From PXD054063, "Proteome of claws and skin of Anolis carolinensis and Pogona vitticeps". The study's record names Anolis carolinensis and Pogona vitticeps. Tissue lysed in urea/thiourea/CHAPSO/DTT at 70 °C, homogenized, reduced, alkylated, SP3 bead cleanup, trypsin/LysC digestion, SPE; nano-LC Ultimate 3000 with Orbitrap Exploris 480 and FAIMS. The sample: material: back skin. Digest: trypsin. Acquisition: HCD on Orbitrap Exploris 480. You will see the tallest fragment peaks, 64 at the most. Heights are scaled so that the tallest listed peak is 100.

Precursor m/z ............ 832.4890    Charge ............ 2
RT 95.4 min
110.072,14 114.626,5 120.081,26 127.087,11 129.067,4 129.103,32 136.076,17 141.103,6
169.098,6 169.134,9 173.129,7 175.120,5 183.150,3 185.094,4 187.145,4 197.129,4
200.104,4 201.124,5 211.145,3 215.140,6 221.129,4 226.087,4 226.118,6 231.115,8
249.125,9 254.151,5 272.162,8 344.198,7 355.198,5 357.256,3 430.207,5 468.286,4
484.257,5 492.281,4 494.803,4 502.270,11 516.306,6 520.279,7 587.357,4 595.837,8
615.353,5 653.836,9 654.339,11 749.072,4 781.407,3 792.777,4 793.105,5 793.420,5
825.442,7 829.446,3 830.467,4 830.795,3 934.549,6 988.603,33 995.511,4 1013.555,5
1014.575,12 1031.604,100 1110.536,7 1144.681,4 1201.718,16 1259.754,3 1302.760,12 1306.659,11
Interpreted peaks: 175.120 -> y1, 934.549 -> y8, 1031.604 -> y9, 516.306 -> y9++, 1144.681 -> y10, 1201.718 -> y11, 1302.760 -> y12, 249.125 -> b2, 520.279 -> b5, 1014.575 -> y9-NH3, 231.115 -> b2-H2O, 344.198 -> b3-H2O, 502.270 -> b5-H2O, 615.353 -> b6-H2O, 221.129 -> a2, 492.281 -> a5, 129.067 -> internal-GA, 183.150 -> internal-LP-CO, 187.145 -> internal-TI-CO, 197.129 -> internal-TI-H2O, 211.145 -> internal-LP, 215.140 -> internal-TI, 254.151 -> internal-ITG-H2O, 272.162 -> internal-ITG, 120.081 -> Imm-F
Matches:
* FTITGLPTGAK(+43.01)IFVR: more likely than not